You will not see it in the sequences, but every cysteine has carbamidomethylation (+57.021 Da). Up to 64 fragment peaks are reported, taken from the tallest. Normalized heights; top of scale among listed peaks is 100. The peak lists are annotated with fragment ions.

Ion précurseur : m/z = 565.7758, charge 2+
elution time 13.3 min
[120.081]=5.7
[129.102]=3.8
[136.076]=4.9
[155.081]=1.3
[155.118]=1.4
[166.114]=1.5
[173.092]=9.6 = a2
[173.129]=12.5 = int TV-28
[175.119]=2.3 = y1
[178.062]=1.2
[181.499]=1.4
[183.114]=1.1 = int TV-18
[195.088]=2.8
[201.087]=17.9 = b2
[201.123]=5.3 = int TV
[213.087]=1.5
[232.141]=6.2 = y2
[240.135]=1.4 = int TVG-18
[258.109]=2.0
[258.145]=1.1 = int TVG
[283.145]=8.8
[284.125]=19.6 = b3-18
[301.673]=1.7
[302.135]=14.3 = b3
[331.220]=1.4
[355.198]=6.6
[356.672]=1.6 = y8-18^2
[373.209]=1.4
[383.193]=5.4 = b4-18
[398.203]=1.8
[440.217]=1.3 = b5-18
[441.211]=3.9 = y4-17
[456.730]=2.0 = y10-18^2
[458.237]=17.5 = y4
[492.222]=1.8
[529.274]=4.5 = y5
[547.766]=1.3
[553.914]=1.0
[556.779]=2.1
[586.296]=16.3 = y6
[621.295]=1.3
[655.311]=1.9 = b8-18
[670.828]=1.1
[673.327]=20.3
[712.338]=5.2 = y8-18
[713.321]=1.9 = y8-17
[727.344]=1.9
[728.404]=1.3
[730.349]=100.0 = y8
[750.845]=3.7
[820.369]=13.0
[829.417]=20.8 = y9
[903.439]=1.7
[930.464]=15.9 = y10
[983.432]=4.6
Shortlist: {"AETVGSGAPEGR": "99%"}
PTMs: none | Calculated monoisotopic mass: 1129.5364 Da | Precursor mass error: +0.6 ppm | Backbone bonds with an ion: 8 of 11 | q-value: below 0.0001 | Source protein: Uncharacterized protein (TGME49_239400, A0A125YXW8) | Residues: 581-592 | Protein's organism: Toxoplasma gondii | Order not shown by the fragments: A1-E2, G5-S6, P9-E10

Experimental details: Species sampled: Toxoplasma gondii ME49. The sample: strain: ME49; extract: in-gel tryptic digest. Digestion enzyme: trypsin. Instrument for these spectra: Orbitrap Eclipse.